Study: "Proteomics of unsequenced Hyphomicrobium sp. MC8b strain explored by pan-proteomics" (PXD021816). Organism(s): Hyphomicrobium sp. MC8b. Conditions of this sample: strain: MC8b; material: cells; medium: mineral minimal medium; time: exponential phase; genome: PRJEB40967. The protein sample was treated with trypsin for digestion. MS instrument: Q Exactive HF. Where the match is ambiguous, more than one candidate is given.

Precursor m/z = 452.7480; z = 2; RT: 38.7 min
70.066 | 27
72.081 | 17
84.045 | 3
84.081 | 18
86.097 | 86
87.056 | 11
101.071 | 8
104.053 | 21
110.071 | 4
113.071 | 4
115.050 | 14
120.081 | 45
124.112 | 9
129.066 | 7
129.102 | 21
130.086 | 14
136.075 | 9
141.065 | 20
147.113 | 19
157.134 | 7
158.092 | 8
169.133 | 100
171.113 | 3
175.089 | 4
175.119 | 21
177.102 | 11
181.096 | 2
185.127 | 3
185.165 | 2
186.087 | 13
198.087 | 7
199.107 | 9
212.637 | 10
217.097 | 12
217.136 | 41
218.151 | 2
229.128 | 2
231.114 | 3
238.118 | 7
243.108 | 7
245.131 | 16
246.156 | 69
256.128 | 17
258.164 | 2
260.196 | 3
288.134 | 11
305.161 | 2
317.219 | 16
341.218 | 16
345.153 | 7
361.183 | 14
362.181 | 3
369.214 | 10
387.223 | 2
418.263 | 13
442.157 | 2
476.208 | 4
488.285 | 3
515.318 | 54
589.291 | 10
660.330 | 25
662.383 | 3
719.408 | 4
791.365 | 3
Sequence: GGAGFPTGLK
How sure: 0.65
Also possible: GGAGFPTGIK - 0.30
Assigned peaks, taking the likeliest candidate:
* 147.11 = y1
* 260.20 = y2
* 317.22 = y3
* 418.26 = y4
* 515.32 = y5
* 258.16 = y5^2+
* 662.38 = y6
* 719.41 = y7
* 115.05 = b2
* 186.09 = b3
* 243.11 = b4
* 129.10 = y1-18
* 130.09 = y1-17
* 87.06 = a2
* 158.09 = a3
* 238.12 = int(PTG-18)
* 256.13 = int(PTG)
* 369.21 = int(PTGL)
* 70.07 = imm(P)
* 84.08 = imm(K-17)
* 86.10 = imm(L/I)
* 120.08 = imm(F)